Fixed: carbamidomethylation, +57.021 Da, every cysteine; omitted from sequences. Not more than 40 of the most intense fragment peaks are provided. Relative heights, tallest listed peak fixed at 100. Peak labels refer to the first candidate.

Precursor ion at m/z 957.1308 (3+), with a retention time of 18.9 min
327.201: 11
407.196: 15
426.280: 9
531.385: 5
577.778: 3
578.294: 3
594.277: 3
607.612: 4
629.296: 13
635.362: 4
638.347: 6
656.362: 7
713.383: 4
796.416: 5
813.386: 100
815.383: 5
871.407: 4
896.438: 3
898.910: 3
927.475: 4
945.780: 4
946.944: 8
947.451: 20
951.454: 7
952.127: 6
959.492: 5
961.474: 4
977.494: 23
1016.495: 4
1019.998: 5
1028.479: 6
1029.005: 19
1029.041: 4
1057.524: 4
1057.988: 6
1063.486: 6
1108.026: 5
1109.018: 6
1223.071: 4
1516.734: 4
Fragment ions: 629.296 is y5; 813.386 is y7 +PS; 407.196 is y7²⁺; 577.778 is y10²⁺ +NNI; 946.944 is y18²⁺; 1028.479 is y19²⁺ +Y; 327.201 is b3 +NIV; 656.362 is b6 +VTE; 977.494 is b9 +TGY; 638.347 is b6-H2O; 796.416 is b8-H2O; 959.492 is b9-H2O; 1057.524 is b10-NH3; 951.454 is precursor-NH3³⁺
Assignment: NIVVTETGYPNGGIQN(deam)GNNIPSPDNQR (possible, 40%); or NIVVTETGYPN(deam)GGIQNGNNIPSPDNQR (unlikely, 30%); or NIVVTETGYPNGGIQ(deam)NGNNIPSPDNQR (unlikely, 5%)
The doubt is over which residue is modified.

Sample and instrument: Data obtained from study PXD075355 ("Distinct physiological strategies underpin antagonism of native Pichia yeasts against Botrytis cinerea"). The study's record names Pichia kudriavzevii and Pichia kluyveri. Recorded for this sample: material: cells from culture; treatment: mono-culture. Digestion: trypsin. The instrument in this experiment was timsTOF Pro.